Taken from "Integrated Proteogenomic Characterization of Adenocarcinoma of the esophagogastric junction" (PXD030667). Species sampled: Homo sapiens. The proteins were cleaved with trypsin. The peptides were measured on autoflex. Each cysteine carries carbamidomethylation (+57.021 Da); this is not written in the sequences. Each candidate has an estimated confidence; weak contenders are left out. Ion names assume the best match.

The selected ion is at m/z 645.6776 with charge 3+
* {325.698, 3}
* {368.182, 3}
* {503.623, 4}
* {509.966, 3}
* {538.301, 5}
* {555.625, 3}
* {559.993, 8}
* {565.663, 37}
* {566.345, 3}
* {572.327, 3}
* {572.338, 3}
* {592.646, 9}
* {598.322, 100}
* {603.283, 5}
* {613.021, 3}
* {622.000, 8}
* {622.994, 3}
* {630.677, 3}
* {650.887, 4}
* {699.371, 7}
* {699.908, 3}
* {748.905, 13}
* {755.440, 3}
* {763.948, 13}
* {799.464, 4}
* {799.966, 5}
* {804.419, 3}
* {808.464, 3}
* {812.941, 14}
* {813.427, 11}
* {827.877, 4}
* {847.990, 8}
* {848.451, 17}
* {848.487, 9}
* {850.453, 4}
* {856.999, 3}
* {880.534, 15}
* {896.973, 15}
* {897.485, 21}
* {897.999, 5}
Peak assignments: 880.534 (y8) | 699.371 (y12(2+)) | 748.905 (y13(2+) +V) | 812.941 (y14(2+) +Q) | 848.451 (y15(2+) +A) | 896.973 (y16(2+) +P) | 598.322 (y16(3+)) | 622.000 (y17(3+) +A) | 538.301 (b6) | 572.338 (y11-H3PO4(2+)) | 699.908 (y13-H3PO4(2+)) | 763.948 (y14-H3PO4(2+)) | 804.419 (y14-NH3(2+)) | 799.464 (y15-H3PO4(2+)) | 847.990 (y16-H3PO4(2+)) | 613.021 (prec-H3PO4(3+)) | 799.966 (y15-H3PO4(2+) iso1) | 848.487 (y16-H3PO4(2+) iso1)
Proposed peptides: {"AAPAQVRPPS[Phospho]PGNIRPVK": "probable"}
Modified residues: phosphorylation on S10; Theoretical neutral mass: 1934.0251 Da; Precursor error: -7.3 ppm; Explained intensity: 63%; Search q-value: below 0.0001; Protein: Ensconsin (MAP7, Q14244); Protein positions: 356-373; Protein's organism: Homo sapiens; Order taken from the database: R7-S10, P11-K18